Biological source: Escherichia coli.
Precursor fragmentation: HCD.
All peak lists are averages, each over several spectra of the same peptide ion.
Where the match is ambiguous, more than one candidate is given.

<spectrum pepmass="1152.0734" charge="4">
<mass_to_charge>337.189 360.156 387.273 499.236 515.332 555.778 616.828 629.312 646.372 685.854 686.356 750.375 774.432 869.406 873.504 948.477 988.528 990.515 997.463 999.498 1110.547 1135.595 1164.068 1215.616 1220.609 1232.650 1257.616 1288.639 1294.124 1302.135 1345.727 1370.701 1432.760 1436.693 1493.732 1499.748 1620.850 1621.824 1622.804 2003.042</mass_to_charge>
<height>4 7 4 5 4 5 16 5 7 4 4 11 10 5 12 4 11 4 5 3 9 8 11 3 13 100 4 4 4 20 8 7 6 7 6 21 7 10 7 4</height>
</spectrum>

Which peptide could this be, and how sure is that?
* FADRNQHQIFLEPEGLTSNEIYPN[+0.9840]GISTSLPFDVQMQIVR, probability 99%

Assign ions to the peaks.
  387.273 y3
  515.332 y4
  646.372 y5
  774.432 y6
  873.504 y7
  988.528 y8
  1135.595 y9
  1232.650 y10
  616.828 y10 2+
  1345.727 y11
  1432.760 y12
  1620.850 y14
  2003.042 y18
  869.406 b7
  997.463 b8
  499.236 b8 2+
  1110.547 b9
  555.778 b9 2+
  1257.616 b10
  629.312 b10 2+
  1370.701 b11
  685.854 b11 2+
  1499.748 b12
  750.375 b12 2+
  948.477 b16 2+
  1164.068 b20 2+
  1220.609 b21 2+
  1302.135 b22 2+
  1436.693 b25 2+
  1215.616 y10-NH3
  360.156 int. PFD
  686.356 b11 2+ isotope

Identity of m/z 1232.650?
For m/z 1232.650, the assignment is y10: the last 10 residues (PFDVQMQIVR), charge 1+.

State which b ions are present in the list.
b7, b8, b9, b10, b11, b12, b16, b20, b21, b22 and b25.

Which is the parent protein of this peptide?
tRNA uridine 5-carboxymethylaminomethyl modification enzyme MnmG (mnmG, P0A6U3), residues 287 to 326.

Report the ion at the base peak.
Identity of m/z 1232.650: y10 - the last 10 residues (PFDVQMQIVR), charge 1+.